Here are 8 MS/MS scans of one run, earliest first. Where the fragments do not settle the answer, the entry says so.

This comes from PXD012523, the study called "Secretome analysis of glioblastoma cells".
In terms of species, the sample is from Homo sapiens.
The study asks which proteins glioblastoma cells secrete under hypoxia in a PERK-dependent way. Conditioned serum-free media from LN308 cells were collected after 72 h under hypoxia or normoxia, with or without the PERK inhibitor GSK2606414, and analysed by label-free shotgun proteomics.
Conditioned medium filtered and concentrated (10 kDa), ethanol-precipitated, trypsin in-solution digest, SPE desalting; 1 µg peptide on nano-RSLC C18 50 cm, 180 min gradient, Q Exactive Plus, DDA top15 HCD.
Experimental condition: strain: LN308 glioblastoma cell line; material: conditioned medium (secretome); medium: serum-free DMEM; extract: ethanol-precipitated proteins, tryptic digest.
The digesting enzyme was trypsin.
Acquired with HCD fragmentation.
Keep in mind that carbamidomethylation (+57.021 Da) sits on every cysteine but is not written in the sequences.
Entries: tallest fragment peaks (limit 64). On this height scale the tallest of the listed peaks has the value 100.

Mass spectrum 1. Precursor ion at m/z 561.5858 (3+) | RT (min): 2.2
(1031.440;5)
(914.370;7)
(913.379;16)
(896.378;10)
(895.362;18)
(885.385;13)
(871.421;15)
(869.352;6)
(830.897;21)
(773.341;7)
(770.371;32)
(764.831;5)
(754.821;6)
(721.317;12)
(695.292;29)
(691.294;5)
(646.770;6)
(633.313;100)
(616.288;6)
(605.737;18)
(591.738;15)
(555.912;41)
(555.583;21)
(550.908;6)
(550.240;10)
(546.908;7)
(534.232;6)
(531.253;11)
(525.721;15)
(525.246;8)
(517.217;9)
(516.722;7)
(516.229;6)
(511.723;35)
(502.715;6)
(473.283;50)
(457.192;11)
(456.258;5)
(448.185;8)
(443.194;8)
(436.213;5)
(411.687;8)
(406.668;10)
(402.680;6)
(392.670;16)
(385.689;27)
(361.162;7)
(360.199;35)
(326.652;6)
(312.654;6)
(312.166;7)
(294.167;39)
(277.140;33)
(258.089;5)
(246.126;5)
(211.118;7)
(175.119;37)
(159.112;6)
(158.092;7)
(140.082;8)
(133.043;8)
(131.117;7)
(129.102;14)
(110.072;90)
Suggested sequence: HRPCTCTHCIGQR
Certainty: 99%
Also possible: none
Interpreted peaks:
mz,ion
175.119,y1 +R
360.199,y3 +GQ
473.283,y4 +I
633.313,y5 +C
770.371,y6 +H
385.689,y6 2+
871.421,y7 +T
436.213,y7 2+
1031.440,y8 +C
516.229,y8 2+
646.770,y10 2+ +CT
695.292,y11 2+ +P
773.341,y12 2+ +R
294.167,b2 +HR
326.652,b5 2+ +PCT
406.668,b6 2+ +C
913.379,b7 +T
457.192,b7 2+
525.721,b8 2+ +H
605.737,b9 2+ +C
754.821,b12 2+ +IGQ
158.092,y1-NH3
456.258,y4-NH3
616.288,y5-NH3
764.831,y12-NH3 2+
277.140,b2-NH3
895.362,b7-H2O
448.185,b7-H2O 2+
885.385,a7
555.583,precursor-H2O 3+
555.912,precursor-NH3 3+
258.089,int PC
110.072,immonium H
133.043,immonium C(cam)

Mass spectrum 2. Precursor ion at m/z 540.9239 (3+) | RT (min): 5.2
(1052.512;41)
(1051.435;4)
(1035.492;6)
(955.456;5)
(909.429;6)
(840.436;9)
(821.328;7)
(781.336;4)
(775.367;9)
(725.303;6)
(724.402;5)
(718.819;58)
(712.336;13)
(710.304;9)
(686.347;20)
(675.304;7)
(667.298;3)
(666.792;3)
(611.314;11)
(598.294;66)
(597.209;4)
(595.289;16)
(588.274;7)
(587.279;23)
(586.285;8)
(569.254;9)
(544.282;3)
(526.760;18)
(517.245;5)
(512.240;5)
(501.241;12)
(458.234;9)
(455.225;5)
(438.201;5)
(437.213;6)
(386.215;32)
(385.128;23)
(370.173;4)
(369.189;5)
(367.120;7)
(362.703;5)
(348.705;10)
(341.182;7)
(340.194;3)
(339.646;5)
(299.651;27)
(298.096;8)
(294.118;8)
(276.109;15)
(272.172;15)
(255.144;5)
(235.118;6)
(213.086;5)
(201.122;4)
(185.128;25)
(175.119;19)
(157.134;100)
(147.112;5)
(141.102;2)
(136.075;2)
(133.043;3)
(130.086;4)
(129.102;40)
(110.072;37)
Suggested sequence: ALSCHPDKNPDNPR
Certainty: 99%
Also possible: none
Interpreted peaks:
mz,ion
175.119,y1 +R
272.172,y2 +P
386.215,y3 +N
501.241,y4 +D
598.294,y5 +P
299.651,y5 2+
712.336,y6 +N
840.436,y7 +K
955.456,y8 +D
1052.512,y9 +P
526.760,y9 2+
595.289,y10 2+ +H
718.819,y12 2+ +SC
775.367,y13 2+ +L
517.245,y13 3+
185.128,b2 +AL
569.254,b5 +SCH
781.336,b7 +PD
909.429,b8 +K
512.240,b9 2+ +N
675.304,b12 2+ +PDN
255.144,y2-NH3
369.189,y3-NH3
1035.492,y9-NH3
586.285,y10-H2O 2+
710.304,y12-NH3 2+
666.792,b12-NH3 2+
157.134,a2
201.122,int LS
213.086,int PD
235.118,int HP
298.096,int CH
341.182,int PDK
367.120,int SCH-H2O
385.128,int SCH
455.225,int PDKN
110.072,immonium H
133.043,immonium C(cam)
667.298,b12-NH3 2+ isotope

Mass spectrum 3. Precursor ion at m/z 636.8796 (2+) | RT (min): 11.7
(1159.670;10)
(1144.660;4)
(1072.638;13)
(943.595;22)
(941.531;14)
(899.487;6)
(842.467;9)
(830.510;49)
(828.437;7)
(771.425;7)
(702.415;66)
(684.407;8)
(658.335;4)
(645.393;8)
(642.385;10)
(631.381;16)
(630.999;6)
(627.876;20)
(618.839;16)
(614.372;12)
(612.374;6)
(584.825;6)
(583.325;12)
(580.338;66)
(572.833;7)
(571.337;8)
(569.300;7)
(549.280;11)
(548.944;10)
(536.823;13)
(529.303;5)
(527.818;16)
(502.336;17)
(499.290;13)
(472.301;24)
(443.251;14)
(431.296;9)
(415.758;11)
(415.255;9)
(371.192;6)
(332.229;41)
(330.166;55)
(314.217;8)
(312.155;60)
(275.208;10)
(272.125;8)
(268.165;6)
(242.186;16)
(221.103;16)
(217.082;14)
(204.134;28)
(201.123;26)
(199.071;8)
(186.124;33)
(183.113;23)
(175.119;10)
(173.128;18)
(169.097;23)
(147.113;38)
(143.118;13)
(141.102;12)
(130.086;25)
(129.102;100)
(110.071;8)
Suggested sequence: LTGLQDISIGKK
Certainty: 80%
Also possible: other (prob. 20%)
Interpreted peaks:
mz,ion
147.113,y1 +K
275.208,y2 +K
332.229,y3 +G
1159.670,y11
580.338,y11 2+
941.531,b9
129.102,y1-H2O
130.086,y1-NH3
314.217,y3-H2O
571.337,y11-H2O 2+
627.876,precursor-H2O 2+

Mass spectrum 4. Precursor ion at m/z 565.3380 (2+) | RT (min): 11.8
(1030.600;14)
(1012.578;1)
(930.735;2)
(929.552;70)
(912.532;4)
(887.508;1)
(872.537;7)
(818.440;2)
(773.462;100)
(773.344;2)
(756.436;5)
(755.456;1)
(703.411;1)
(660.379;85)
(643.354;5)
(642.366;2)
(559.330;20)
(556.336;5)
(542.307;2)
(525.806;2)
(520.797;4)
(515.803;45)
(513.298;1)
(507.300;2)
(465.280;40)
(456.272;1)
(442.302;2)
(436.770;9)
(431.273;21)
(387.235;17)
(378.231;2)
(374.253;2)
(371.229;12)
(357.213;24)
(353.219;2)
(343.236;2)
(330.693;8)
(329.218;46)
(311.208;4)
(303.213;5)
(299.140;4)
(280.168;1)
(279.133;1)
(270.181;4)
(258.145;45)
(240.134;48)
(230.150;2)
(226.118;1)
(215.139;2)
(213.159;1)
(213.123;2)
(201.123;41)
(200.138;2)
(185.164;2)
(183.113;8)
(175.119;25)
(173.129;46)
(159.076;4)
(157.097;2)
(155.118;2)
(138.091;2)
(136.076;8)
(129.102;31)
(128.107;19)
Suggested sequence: VTGVITQGAKR
Certainty: 99%
Also possible: none
Interpreted peaks:
mz,ion
175.119,y1 +R
303.213,y2 +K
374.253,y3 +A
431.273,y4 +G
559.330,y5 +Q
280.168,y5 2+
660.379,y6 +T
330.693,y6 2+
773.462,y7 +I
387.235,y7 2+
872.537,y8 +V
436.770,y8 2+
929.552,y9 +G
465.280,y9 2+
1030.600,y10 +T
515.803,y10 2+
201.123,b2 +VT
258.145,b3 +G
357.213,b4 +V
542.307,y5-NH3
642.366,y6-H2O
643.354,y6-NH3
755.456,y7-H2O
378.231,y7-H2O 2+
912.532,y9-NH3
456.272,y9-H2O 2+
183.113,b2-H2O
240.134,b3-H2O
173.129,a2
230.150,a3
329.218,a4
556.336,precursor-H2O 2+
129.102,int GV-CO
157.097,int GV
159.076,int TG
185.164,int VI-CO
200.138,int AK
213.159,int VI
215.139,int IT
270.181,int GVI
371.229,int TGVI

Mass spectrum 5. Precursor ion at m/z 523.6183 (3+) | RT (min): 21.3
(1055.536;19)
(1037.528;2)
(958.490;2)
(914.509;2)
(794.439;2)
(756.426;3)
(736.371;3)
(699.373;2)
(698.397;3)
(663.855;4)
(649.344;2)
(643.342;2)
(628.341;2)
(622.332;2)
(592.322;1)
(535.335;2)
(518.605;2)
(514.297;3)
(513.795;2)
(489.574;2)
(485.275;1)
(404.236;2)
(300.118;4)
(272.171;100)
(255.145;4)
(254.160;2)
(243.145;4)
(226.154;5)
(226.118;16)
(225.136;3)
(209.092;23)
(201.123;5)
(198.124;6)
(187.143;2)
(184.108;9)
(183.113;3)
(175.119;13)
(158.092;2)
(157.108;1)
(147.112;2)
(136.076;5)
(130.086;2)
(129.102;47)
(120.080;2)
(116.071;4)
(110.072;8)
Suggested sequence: NKPSDLGTKLQDPR
Certainty: 99%
Also possible: none
Interpreted peaks:
mz,ion
175.119,y1 +R
272.171,y2 +P
628.341,y5 +LQD
914.509,y8 +GTK
514.297,y9 2+ +L
663.855,y12 2+ +PSD
243.145,b2 +NK
649.344,b12 2+
157.108,y1-H2O
158.092,y1-NH3
254.160,y2-H2O
255.145,y2-NH3
225.136,b2-H2O
226.118,b2-NH3
226.154,int KP
300.118,int PSD
485.275,int KLQD

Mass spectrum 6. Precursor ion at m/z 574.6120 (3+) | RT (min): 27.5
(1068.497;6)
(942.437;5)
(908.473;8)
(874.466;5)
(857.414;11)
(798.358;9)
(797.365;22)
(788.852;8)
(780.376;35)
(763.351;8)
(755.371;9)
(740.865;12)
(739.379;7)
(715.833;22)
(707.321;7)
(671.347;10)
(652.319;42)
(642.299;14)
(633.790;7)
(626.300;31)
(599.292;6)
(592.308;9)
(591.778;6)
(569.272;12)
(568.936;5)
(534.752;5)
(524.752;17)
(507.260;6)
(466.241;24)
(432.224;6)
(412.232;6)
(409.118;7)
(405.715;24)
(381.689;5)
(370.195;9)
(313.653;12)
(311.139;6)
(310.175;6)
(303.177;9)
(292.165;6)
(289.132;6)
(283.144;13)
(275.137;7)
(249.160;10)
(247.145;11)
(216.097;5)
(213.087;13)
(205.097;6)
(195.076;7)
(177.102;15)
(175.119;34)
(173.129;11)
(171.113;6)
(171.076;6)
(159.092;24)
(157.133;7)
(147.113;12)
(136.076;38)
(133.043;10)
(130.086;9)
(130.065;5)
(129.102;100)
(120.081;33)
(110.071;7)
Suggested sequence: KYFTNCKQWYQR
Certainty: 99%
Also possible: none
Interpreted peaks:
mz,ion
175.119,y1 +R
303.177,y2 +Q
466.241,y3 +Y
652.319,y4 +W
780.376,y5 +Q
908.473,y6 +K
1068.497,y7 +C
534.752,y7 2+
591.778,y8 2+ +N
642.299,y9 2+ +T
715.833,y10 2+ +F
797.365,y11 2+ +Y
292.165,b2 +KY
763.351,y5-NH3
633.790,y9-NH3 2+
707.321,y10-NH3 2+
788.852,y11-NH3 2+
275.137,b2-NH3
568.936,precursor-NH3 3+
216.097,int TN
283.144,int YF-CO
289.132,int CK
311.139,int YF
120.081,immonium F
133.043,immonium C(cam)
136.076,immonium Y
159.092,immonium W

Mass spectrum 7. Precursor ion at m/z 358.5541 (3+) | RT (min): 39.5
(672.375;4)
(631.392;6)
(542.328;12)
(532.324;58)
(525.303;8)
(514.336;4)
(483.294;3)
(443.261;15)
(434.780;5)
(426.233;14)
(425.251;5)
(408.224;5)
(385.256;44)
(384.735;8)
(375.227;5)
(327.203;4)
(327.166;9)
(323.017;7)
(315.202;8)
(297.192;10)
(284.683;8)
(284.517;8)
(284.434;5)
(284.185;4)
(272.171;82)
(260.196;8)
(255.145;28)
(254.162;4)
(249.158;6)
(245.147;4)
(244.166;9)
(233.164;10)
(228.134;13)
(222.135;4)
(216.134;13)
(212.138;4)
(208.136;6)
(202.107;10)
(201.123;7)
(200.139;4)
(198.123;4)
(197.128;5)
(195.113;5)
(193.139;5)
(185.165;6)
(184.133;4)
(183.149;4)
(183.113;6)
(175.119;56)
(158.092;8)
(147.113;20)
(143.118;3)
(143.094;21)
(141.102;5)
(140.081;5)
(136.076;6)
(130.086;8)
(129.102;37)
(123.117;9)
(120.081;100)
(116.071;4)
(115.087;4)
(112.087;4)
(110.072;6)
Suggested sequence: SKVQVFLPR
Certainty: 99%
Also possible: none
Interpreted peaks:
mz,ion
175.119,y1 +R
272.171,y2 +P
385.256,y3 +L
532.324,y4 +F
631.392,y5 +V
216.134,b2 +SK
315.202,b3 +V
443.261,b4 +Q
222.135,b4 2+
542.328,b5 +V
158.092,y1-NH3
254.162,y2-H2O
255.145,y2-NH3
198.123,b2-H2O
297.192,b3-H2O
425.251,b4-H2O
426.233,b4-NH3
525.303,b5-NH3
672.375,b6-NH3
514.336,a5
200.139,int VQ-CO
228.134,int VQ
327.203,int VQV
112.087,immonium R-NH3
120.081,immonium F

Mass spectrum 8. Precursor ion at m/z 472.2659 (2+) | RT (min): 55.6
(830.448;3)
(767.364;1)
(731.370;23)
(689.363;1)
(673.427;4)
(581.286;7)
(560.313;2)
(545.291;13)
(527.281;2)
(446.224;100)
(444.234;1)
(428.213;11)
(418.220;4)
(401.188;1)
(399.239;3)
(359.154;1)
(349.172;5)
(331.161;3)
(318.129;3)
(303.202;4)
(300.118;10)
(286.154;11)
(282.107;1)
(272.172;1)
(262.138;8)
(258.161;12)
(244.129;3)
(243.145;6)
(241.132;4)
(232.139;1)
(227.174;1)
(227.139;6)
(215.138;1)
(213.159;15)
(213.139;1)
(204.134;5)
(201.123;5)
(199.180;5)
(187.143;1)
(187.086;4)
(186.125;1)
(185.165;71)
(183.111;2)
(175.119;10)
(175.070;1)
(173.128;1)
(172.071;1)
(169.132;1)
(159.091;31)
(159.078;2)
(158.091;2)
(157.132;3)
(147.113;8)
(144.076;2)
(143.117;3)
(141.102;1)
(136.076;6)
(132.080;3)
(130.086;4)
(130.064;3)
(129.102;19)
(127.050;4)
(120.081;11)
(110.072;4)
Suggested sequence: LVWVPSDK
Certainty: 99%
Also possible: none
Interpreted peaks:
mz,ion
147.113,y1 +K
262.138,y2 +D
349.172,y3 +S
446.224,y4 +P
545.291,y5 +V
731.370,y6 +W
830.448,y7 +V
213.159,b2 +LV
399.239,b3 +W
129.102,y1-H2O
130.086,y1-NH3
244.129,y2-H2O
331.161,y3-H2O
428.213,y4-H2O
527.281,y5-H2O
185.165,a2
258.161,int VW-CO
282.107,int PSD-H2O
286.154,int VW
300.118,int PSD
159.091,immonium W